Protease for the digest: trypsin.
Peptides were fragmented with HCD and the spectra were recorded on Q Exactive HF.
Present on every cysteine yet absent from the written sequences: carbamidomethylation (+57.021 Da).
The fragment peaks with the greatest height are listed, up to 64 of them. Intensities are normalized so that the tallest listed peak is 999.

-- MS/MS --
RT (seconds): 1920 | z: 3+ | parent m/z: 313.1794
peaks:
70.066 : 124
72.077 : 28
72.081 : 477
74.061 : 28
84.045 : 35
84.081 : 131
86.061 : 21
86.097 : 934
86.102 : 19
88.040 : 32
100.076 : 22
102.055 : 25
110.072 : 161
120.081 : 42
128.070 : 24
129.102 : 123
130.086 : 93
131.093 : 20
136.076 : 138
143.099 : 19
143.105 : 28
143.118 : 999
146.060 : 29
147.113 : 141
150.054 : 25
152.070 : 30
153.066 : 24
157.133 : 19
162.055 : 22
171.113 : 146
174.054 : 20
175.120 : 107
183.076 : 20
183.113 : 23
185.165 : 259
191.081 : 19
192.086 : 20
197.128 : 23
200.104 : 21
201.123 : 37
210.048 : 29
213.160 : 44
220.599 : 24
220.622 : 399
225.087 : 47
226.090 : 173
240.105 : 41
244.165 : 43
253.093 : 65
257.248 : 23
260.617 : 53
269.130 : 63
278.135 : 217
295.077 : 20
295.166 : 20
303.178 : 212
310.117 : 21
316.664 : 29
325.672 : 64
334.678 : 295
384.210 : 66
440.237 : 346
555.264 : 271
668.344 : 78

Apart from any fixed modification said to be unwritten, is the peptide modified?
No reportable modification.

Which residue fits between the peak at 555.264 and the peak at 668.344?
With a residue mass of 113.084, leucine or isoleucine (L/I) matches the gap of 113.080.

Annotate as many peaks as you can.
175.120 [y1], 303.178 [y3], 440.237 [y4], 220.622 [y4(2+)], 555.264 [y5], 278.135 [y5(2+)], 668.344 [y6], 334.678 [y6(2+)], 384.210 [y7(2+)], 171.113 [b2], 269.130 [y5-H2O(2+)], 325.672 [y6-H2O(2+)], 143.118 [a2], 185.165 [int. LV-CO], 213.160 [int. LV], 253.093 [int. DH], 310.117 [int. DHG], 72.081 [imm(V)], 86.097 [imm(L/I)], 88.040 [imm(D)], 110.072 [imm(H)]

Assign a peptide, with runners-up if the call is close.
1. GLVLDHGAR (prob. 0.99)

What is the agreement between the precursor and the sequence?
m/z (calc) = 313.1786; error = +2.4 ppm.

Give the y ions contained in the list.
y1, y3, y4, y5, y6 and y7.

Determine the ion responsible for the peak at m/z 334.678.
The signal at m/z 334.678 corresponds to y6(2+), namely the last 6 residues (LDHGAR), charge 2+.